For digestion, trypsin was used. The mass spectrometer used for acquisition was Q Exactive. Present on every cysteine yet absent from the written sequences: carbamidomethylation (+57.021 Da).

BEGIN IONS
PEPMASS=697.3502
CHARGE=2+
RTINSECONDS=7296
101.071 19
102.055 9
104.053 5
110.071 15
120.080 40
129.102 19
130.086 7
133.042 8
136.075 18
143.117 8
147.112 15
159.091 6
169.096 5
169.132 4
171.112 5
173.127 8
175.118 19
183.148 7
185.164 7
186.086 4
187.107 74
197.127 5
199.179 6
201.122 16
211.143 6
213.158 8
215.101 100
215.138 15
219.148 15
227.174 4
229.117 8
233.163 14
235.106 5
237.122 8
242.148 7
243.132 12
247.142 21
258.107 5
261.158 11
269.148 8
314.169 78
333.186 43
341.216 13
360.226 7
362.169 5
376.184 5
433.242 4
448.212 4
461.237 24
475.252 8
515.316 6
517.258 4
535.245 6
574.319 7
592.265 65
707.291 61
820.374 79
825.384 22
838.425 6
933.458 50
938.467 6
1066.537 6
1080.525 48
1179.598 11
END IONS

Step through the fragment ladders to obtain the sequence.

From precursor m/z 697.3502 and charge 2+, the neutral mass comes to 1392.686 Da.

Reading from the C-terminal end, the y series starts at water plus a proton (19.018):
y1 175.118: +156.100 = R
y3 333.186: +158.068 = a gap that may be A + S, or G + T (this step gives no order)
y4 448.212: +115.026 = D
y5 535.245: +87.033 = S
y6 592.265: +57.020 = G
y7 707.291: +115.026 = D
y8 820.374: +113.083 = L/I
y9 933.458: +113.084 = L/I
y10 1080.525: +147.067 = F
y11 1179.598: +99.073 = V
Gap from the last y ion to MH+: 214.10 = a gap that may be D + V (this step gives no order)

b-ion ladder, read starting at the N-terminus, from a single proton (1.007):
b2 215.101: +214.094 = a gap that may be D + V (this step gives no order)
b3 314.169: +99.068 = V
b4 461.237: +147.068 = F
b5 574.319: +113.082 = L/I

Partial sequence: (214.094 Da)VFLLDGSD(158.068 Da)R. Leu and Ile weigh the same, so both are written L.

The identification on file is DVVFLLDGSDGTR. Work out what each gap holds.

214.094 = DV (calculated 214.095)
158.068 = GT (calculated 158.069)
Total: 1392.689 Da calculated, 1392.686 Da from the precursor.

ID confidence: 99%
Peaks accounted for:
* 175.118 = y1 +R
* 333.186 = y3 +GT
* 448.212 = y4 +D
* 535.245 = y5 +S
* 592.265 = y6 +G
* 707.291 = y7 +D
* 820.374 = y8 +L
* 933.458 = y9 +L
* 1080.525 = y10 +F
* 1179.598 = y11 +V
* 215.101 = b2 +DV
* 314.169 = b3 +V
* 461.237 = b4 +F
* 574.319 = b5 +L
* 187.107 = a2
* 433.242 = a4
* 199.179 = LL-CO internal
* 201.122 = LD-CO internal
* 219.148 = VF-CO internal
* 227.174 = LL internal
* 229.117 = LD internal
* 233.163 = FL-CO internal
* 247.142 = VF internal
* 261.158 = FL internal
* 360.226 = VFL internal
* 120.080 = F immonium